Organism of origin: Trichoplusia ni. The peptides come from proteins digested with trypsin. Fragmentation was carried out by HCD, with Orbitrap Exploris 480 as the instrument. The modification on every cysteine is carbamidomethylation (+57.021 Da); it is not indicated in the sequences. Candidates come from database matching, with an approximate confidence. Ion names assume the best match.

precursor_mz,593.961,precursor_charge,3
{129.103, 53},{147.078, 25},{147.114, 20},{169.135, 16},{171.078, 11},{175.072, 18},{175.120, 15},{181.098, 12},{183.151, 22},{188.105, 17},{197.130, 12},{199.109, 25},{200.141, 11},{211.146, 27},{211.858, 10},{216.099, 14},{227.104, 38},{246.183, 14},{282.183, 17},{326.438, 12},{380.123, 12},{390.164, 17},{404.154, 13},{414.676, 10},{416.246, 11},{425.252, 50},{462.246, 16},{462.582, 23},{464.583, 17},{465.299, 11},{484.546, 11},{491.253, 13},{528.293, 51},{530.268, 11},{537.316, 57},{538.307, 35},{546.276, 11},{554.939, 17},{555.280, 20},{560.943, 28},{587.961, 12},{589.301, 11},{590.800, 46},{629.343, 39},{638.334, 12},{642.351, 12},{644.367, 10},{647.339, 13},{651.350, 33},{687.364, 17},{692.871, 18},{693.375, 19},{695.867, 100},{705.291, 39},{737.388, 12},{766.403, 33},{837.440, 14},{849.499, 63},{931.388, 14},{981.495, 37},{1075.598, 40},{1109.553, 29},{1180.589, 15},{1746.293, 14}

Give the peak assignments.
y1 175.120 | y4 528.293 | y5 629.343 | y6 766.403 | y7 837.440 | y9 981.495 | y9++ 491.253 | y10 1109.553 | y10++ 555.280 | y11 1180.589 | y11++ 590.800 | y12++ 647.339 | y13++ 695.867 | b2 175.072 | b4 390.164 | y10-H2O++ 546.276 | y12-H2O++ 638.334 | y14-H2O++ 737.388 | a2 147.078 | precursor-H2O+++ 587.961 | internal GSA 216.099 | internal PLA 282.183

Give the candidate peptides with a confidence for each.
* SSNTPLAQGSAHTPQQR | 99%

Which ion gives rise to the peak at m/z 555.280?
What appears at m/z 555.280 is y10++, namely the last 10 residues (QGSAHTPQQR), charge 2+.

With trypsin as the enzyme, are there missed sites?
None.

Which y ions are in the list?
y1, y4, y5, y6, y7, y9, y10, y11, y12 and y13.